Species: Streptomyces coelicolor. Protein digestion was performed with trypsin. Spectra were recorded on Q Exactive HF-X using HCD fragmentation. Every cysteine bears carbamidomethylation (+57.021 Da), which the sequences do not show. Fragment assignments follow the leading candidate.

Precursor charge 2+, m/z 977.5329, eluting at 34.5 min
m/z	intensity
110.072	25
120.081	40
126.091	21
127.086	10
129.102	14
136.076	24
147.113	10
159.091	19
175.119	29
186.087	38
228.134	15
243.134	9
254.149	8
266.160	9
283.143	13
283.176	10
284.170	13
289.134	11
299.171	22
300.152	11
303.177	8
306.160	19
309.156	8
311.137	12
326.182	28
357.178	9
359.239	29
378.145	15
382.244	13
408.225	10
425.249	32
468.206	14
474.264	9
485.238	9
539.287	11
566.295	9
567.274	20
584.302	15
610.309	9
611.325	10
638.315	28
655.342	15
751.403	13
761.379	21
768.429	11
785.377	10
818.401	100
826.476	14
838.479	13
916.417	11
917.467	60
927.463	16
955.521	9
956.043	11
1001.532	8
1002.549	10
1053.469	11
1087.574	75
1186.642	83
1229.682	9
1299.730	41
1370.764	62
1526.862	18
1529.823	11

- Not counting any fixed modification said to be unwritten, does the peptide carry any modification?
  Yes. On the peptide: acetylation on K10.

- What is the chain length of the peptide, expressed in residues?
  A total of 19 residues.

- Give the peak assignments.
  126.09 -> imm(K(ac)-NH3) | 175.12 -> y1 | 186.09 -> b2 | 228.13 -> internal NL | 243.13 -> internal LE | 299.17 -> b3 | 357.18 -> internal NLE | 359.24 -> y3 | 468.21 -> b5-NH3 | 474.26 -> y4 | 485.24 -> b5 | 566.30 -> b6-H2O | 567.27 -> b6-NH3 | 584.30 -> b6 | 638.32 -> b7-NH3 | 655.34 -> b7 | 751.40 -> b8-NH3 | 761.38 -> y7 | 768.43 -> b8 | 818.40 -> y8 | 917.47 -> y9 | 1087.57 -> y10 | 1186.64 -> y11 | 1299.73 -> y12 | 1370.76 -> y13 | 1526.86 -> y15

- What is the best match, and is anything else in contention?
  ANLEGVAIVK[+42.0106]VGGTEDAIR
Probability correct: 99%
Lower-ranked matches: none

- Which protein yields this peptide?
  Secreted protein (SCO3607, Q9XAJ5), residues 102 to 120.